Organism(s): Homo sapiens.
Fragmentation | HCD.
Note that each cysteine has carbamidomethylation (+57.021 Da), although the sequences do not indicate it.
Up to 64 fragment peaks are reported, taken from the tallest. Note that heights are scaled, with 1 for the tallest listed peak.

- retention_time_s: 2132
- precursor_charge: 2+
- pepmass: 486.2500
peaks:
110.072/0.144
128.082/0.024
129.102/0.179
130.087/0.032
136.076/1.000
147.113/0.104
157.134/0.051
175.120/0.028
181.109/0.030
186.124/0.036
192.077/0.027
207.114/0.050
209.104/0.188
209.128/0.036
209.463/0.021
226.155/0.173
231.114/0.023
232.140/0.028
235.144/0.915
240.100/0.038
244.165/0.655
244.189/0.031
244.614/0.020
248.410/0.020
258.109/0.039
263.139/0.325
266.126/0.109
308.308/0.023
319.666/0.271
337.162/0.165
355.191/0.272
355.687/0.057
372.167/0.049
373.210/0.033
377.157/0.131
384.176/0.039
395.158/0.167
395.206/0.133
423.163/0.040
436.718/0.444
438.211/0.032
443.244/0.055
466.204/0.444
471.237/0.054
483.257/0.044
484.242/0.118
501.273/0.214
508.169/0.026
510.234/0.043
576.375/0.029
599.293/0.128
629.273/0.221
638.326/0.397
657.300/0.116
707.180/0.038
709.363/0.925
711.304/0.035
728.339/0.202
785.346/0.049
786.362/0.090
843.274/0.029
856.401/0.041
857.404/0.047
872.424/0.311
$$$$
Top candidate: VYAHQEPK
Posterior probability: 0.99
PTMs: none
Elemental formula: C44H66N12O13
Mass error: -1.8 ppm
Intensity explained: 82%
Bond coverage: 7 of 7
Taxon: Homo sapiens
Order taken from the database: none
Peak labels: H immonium 110.072; y1-H2O 129.102; y1-NH3 130.087; Y immonium 136.076; y1 147.113; int. AH-CO 181.109; int. AH 209.104; y2-H2O 226.155; a2 235.144; int. QE-H2O 240.100; y2 244.165; int. QE 258.109; b2 263.139; int. HQ 266.126; y5++ 319.666; int. AHQ 337.162; y6++ 355.191; int. YAH 372.167; y3 373.210; y7++ 436.718; a4 443.244; int. AHQE 466.204; b4 471.237; y4-H2O 483.257; y4-NH3 484.242; y4 501.273; b5 599.293; y5 638.326; y6 709.363; b6-NH3 711.304; b6 728.339; y7 872.424